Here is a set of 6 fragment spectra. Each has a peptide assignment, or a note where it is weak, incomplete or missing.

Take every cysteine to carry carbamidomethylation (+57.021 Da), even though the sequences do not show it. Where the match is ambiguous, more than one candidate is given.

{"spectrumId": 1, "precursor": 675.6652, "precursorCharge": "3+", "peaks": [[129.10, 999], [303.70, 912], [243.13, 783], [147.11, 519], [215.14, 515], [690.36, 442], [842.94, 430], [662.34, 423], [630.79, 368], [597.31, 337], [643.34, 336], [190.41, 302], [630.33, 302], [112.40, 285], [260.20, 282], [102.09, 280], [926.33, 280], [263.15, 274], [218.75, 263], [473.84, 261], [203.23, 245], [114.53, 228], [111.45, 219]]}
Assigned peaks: -
Suggested sequence: no confident match

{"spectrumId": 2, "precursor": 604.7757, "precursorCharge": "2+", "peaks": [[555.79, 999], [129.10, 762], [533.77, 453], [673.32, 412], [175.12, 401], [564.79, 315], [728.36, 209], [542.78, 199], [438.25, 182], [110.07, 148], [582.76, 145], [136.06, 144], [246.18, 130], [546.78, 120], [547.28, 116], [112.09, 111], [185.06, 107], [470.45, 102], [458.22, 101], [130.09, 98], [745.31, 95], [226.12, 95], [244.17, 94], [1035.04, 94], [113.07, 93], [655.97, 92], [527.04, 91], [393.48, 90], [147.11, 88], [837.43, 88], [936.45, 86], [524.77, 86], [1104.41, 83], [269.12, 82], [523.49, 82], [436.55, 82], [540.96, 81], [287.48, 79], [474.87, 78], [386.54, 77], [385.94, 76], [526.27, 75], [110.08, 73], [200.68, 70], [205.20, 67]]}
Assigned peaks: -
Suggested sequence: no confident match

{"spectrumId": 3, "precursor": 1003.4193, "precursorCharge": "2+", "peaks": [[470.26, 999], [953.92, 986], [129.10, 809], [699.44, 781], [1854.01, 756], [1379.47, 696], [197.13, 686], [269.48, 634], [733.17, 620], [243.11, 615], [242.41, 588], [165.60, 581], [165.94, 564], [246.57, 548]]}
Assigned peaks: -
Suggested sequence: unknown

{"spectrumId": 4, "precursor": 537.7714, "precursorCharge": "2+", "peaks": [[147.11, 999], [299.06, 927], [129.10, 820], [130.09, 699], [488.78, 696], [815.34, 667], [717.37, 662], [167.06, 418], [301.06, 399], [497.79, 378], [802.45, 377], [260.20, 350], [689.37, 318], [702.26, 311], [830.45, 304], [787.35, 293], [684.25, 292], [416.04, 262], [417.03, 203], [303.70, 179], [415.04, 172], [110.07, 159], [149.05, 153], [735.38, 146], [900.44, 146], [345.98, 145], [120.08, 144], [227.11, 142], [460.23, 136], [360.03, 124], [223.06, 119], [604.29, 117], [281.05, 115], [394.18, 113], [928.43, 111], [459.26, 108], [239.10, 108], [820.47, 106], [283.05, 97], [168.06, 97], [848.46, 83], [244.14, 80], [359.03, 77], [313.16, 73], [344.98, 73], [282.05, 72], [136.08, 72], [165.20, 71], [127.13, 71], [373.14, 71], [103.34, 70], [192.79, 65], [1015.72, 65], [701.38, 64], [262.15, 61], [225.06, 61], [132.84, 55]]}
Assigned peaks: -
Suggested sequence: not identified

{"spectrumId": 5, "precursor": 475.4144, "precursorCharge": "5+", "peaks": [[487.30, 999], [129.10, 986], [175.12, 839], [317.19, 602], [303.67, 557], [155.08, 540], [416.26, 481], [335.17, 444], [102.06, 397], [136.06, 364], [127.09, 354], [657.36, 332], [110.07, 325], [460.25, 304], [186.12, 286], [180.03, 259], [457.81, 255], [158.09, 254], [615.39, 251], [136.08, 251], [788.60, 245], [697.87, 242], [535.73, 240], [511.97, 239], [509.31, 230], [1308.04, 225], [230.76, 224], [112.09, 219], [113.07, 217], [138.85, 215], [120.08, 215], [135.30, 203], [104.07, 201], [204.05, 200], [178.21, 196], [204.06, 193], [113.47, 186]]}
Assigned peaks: -
Suggested sequence: no peptide assigned

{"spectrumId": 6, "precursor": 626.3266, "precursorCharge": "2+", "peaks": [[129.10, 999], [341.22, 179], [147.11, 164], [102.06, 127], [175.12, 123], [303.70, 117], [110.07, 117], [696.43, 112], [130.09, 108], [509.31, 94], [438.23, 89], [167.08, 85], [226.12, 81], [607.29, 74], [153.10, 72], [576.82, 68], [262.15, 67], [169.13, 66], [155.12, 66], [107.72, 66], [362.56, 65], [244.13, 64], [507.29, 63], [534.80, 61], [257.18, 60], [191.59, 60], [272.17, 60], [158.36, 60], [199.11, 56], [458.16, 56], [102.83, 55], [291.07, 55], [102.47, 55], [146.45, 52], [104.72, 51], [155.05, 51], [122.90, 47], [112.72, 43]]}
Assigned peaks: -
Suggested sequence: none found

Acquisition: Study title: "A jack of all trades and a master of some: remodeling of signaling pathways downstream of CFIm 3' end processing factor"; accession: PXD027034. The biological source of the sample is Homo sapiens. The study examines the signalling pathways downstream of the mammalian 3' end processing factor CFIm. Human cell lines with siRNA knockdown or stable overexpression of CFIm25 (NUDT21) or CFIm68 (CPSF6) were profiled by multi-omics, including TMT-labelled proteome and phosphoproteome analysis. These runs are phosphopeptide-enriched TMT pools that each combine several conditions. Instrument | Q Exactive HF.